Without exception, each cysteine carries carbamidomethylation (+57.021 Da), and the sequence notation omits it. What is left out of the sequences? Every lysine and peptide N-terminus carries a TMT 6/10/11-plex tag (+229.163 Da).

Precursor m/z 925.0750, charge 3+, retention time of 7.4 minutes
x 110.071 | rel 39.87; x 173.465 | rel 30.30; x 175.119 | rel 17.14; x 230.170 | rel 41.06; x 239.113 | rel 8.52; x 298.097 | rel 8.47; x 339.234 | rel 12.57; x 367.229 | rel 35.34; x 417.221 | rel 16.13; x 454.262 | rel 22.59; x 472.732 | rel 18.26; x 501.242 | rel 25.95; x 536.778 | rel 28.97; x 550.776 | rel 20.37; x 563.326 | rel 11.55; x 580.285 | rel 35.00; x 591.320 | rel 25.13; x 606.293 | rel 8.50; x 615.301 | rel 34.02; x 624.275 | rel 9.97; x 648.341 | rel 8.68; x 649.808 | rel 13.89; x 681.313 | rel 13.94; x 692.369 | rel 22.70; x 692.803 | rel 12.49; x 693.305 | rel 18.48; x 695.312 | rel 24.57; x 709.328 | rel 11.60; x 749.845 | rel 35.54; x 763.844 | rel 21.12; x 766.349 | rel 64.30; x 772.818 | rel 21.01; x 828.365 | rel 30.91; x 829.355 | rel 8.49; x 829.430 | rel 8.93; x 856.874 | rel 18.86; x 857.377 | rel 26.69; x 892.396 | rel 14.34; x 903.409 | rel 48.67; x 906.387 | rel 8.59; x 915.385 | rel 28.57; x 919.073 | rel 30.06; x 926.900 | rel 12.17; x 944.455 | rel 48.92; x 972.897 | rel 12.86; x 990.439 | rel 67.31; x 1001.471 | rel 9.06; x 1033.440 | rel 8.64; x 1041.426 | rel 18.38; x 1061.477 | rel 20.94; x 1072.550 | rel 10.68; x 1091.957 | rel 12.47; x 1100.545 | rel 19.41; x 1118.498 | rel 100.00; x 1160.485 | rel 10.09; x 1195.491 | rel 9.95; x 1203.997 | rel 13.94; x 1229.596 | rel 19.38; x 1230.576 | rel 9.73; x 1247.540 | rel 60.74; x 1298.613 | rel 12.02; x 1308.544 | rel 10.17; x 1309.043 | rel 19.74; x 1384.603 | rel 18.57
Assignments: 175.119 y1; 417.221 y4; 580.285 y5; 709.328 y6; 766.349 y7; 903.409 y8; 990.439 y9; 1061.477 y10; 1118.498 y11; 1247.540 y12; 624.275 y12^2+; 1384.603 y13; 692.803 y13^2+; 772.818 y14^2+; 915.385 y17^2+; 972.897 y18^2+; 1041.426 y19^2+; 1091.957 y20^2+; 1160.485 y21^2+; 1203.997 y22^2+; 367.229 b1; 454.262 b2; 591.320 b3; 692.369 b4; 829.430 b5; 944.455 b6; 472.732 b6^2+; 1001.471 b7; 501.242 b7^2+; 1100.545 b8; 550.776 b8^2+; 1229.596 b9; 615.301 b9^2+; 695.312 b10^2+; 763.844 b11^2+; 828.365 b12^2+; 856.874 b13^2+; 892.396 b14^2+; 906.387 y17-H2O^2+; 1195.491 y22-NH3^2+; 606.293 b9-H2O^2+; 926.900 b15-H2O^2+; 339.234 a1; 563.326 a3; 1072.550 a8; 919.073 parent-H2O^3+; 239.113 internal HT; 298.097 internal CH; 110.071 imm. H; 230.170 cleaved tag; 693.305 y13^2+ iso1; 857.377 b13^2+ iso1
Assignment: HSHTHDGVECHEGASHGEYGANR - 0.99
Mods: only the fixed ones; Elemental formula: C110[13C]4H166N39[15N]O40S; Monoisotopic mass: 2772.2010 Da; Matched intensity: 86%; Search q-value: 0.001; Protein's organism: Chaetomium thermophilum

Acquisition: The material is from Thermochaetoides thermophila. The sample: strain: CGMCC 3.17990; material: mycelium; medium: CCM medium; time: 3 days growth; temperature: 30, 50 and 55 °C mixed in one TMT set; fraction: 2. The peptides result from digestion with trypsin. The fragmentation method was HCD, and the measurements were made on Q Exactive Plus.